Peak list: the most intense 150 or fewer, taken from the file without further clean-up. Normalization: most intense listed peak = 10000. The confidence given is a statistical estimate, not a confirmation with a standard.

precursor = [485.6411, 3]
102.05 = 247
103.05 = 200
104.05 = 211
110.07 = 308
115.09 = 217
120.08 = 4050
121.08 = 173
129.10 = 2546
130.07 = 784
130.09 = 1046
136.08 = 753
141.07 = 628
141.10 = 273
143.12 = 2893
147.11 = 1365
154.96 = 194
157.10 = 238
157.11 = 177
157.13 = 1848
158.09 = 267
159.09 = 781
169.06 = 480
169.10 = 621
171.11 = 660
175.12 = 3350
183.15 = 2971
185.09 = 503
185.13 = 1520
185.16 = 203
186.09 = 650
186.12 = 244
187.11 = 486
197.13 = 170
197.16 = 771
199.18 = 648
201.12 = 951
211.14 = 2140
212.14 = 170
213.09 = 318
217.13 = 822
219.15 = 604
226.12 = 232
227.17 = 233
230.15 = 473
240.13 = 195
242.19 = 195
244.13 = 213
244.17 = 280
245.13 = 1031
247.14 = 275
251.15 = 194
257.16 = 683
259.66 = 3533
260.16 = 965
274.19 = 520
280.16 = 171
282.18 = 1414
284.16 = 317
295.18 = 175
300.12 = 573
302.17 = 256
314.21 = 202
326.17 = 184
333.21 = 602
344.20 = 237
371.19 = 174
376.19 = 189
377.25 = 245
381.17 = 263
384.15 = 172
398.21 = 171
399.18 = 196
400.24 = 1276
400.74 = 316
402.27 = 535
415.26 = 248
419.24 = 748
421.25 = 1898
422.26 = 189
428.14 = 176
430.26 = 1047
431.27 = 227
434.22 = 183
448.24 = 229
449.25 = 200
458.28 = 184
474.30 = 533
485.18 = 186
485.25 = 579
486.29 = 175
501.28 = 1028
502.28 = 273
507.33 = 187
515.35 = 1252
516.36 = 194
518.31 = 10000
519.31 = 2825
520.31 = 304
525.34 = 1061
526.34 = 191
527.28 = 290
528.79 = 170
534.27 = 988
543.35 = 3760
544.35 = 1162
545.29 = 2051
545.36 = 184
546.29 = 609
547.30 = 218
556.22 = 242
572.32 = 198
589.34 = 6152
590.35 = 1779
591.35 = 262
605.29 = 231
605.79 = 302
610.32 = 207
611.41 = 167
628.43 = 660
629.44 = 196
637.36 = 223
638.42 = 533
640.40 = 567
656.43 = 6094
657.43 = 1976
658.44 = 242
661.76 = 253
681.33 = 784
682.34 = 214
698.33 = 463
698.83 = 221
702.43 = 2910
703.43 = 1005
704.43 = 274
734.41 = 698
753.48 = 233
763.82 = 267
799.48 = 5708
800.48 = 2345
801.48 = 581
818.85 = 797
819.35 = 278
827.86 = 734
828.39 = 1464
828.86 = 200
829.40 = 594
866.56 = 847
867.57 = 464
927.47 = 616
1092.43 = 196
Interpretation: KTTVILPLAPFVR (very strong, 99%)
Explained intensity: 71%
Bond coverage: 10 of 12
Protein match: Neural cell adhesion molecule L1-like protein (CHL1, O00533)
Order taken from the database: K1-T2, T3-V4
Ion assignments: 120.08 = imm F, 121.08 = imm F isotope, 141.10 = internal-AP-CO, 157.10 = b3-H2O++, 157.11 = y1-H2O+, 157.13 = internal-LA-CO, 158.09 = y1-NH3+, 169.10 = internal-AP, 175.12 = y1+, 183.15 = internal-LP-CO, 185.13 = internal-LA, 199.18 = internal-IL-CO, 201.12 = internal-TV, 211.14 = internal-LP, 217.13 = internal-PF-CO, 219.15 = internal-FV-CO, 227.17 = internal-IL, 230.15 = b2+, 245.13 = internal-PF, 247.14 = internal-FV, 257.16 = y2-NH3+, 259.66 = y4++, 260.16 = y4++ isotope, 274.19 = y2+, 282.18 = internal-PLA, 284.16 = internal-TTV-H2O, 295.18 = y5++, 302.17 = internal-TTV, 314.21 = internal-TVI, 344.20 = internal-PFV, 377.25 = b7++, 400.24 = y7++, 400.74 = y7++ isotope, 402.27 = a4+, 415.26 = internal-TTVI, 421.25 = y3+, 422.26 = y3+ isotope, 430.26 = b4+, 431.27 = b4+ isotope, 501.28 = y4-NH3+, 502.28 = y4-NH3+ isotope, 515.35 = a5+, 516.36 = a5+ isotope, 518.31 = y4+, 519.31 = y4+ isotope, 520.31 = y4+ 2nd isotope, 525.34 = b5-H2O+, 526.34 = b5-H2O+ isotope, 543.35 = b5+, 544.35 = b5+ isotope, 545.36 = b5+ 2nd isotope, 572.32 = y5-NH3+, 589.34 = y5+, 590.35 = y5+ isotope, 591.35 = y5+ 2nd isotope, 628.43 = a6+, 629.44 = a6+ isotope, 638.42 = b6-H2O+, 656.43 = b6+, 657.43 = b6+ isotope, 658.44 = b6+ 2nd isotope, 702.43 = y6+, 703.43 = y6+ isotope, 704.43 = y6+ 2nd isotope, 753.48 = b7+, 799.48 = y7+, 800.48 = y7+ isotope, 801.48 = y7+ 2nd isotope, 866.56 = b8+, 867.57 = b8+ isotope

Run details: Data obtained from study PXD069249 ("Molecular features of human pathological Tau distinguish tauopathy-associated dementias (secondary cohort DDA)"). Sample origin: Homo sapiens. The protease used was trypsin. Recorded with HCD fragmentation (instrument: Q Exactive HF).